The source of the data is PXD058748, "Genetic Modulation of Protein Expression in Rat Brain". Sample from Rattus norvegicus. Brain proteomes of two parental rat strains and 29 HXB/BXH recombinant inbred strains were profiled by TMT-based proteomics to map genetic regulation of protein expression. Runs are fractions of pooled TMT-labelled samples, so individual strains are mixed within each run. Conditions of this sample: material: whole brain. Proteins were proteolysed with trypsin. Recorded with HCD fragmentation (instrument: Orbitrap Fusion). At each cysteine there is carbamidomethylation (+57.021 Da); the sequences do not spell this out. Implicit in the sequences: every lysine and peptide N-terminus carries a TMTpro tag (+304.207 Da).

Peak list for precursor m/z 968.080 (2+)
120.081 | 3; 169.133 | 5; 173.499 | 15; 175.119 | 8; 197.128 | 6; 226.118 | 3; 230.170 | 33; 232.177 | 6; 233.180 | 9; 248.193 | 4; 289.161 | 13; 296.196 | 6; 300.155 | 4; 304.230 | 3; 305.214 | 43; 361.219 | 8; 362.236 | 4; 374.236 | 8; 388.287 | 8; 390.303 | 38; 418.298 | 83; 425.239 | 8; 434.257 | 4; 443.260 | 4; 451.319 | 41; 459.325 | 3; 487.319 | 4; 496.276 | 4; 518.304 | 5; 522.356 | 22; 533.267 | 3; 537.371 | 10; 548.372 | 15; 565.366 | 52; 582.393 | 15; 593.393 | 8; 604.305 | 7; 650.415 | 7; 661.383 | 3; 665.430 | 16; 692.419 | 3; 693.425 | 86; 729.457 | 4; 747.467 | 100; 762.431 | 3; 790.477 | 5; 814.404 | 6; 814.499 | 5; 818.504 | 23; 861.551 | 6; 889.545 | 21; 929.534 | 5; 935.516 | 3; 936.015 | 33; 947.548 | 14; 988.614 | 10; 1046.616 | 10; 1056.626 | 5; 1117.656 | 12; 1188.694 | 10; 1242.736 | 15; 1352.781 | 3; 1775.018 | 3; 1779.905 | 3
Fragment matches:
451.319  y(1) +K
522.356  y(2) +A
593.393  y(3) +A
650.415  y(4) +G
747.467  y(5) +P
818.504  y(6) +A
947.548  y(7) +E
1046.616  y(8) +V
1242.736  y(10) +PV
418.298  b(1) +I
565.366  b(2) +F
693.425  b(3) +Q
790.477  b(4) +P
889.545  b(5) +V
988.614  b(6) +V
1117.656  b(7) +E
1188.694  b(8) +A
929.534  y(7)-H2O
1352.781  y(11)-H2O
390.303  a(1)
537.371  a(2)
665.430  a(3)
861.551  a(5)
169.133  internal PV-CO
197.128  internal PV
226.118  internal QP
296.196  internal PVV
300.155  internal VEA
425.239  internal PVVE
496.276  internal PVVEA
120.081  imm. F
305.214  tag ion
Peptide call: IFQPVVEAPGAAK (firm)
Mods: only the fixed ones | Chemical formula: C78[13C]14H149N17[15N]4O23 | Calculated monoisotopic mass: 1934.1486 Da | Intensity explained: 73% | Neutral mass: 1934.145 Da | Order taken from the database: none